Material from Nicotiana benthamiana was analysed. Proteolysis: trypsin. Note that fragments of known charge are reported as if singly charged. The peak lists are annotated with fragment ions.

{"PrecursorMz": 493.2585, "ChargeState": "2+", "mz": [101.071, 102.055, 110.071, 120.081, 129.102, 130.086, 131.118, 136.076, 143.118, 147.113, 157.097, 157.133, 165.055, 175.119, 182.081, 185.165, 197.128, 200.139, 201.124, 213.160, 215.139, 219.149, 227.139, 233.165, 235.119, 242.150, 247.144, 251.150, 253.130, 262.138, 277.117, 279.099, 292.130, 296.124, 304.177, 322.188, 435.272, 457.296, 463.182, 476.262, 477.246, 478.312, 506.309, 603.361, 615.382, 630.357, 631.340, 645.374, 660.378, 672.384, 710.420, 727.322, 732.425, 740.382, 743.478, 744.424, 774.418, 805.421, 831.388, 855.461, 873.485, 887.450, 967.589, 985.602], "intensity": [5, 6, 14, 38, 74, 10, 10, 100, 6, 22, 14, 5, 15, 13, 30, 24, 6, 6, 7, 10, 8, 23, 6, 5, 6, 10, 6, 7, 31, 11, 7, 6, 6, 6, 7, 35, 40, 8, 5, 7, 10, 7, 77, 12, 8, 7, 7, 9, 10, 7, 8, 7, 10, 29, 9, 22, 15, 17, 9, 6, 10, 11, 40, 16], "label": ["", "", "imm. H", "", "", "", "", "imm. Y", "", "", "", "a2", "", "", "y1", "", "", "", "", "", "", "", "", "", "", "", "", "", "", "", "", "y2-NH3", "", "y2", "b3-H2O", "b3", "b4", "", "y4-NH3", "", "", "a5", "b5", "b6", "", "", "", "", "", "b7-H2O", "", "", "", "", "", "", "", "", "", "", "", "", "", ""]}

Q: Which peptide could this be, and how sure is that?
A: AIHLAPSNY (high)

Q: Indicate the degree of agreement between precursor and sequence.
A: The deviation from the calculated m/z of 493.2587 is -0.4 ppm.

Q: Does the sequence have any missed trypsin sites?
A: It has none.

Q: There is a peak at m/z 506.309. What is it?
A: The identity of the m/z 506.309 peak is b5: the first 5 residues (AIHLA), charge 1+.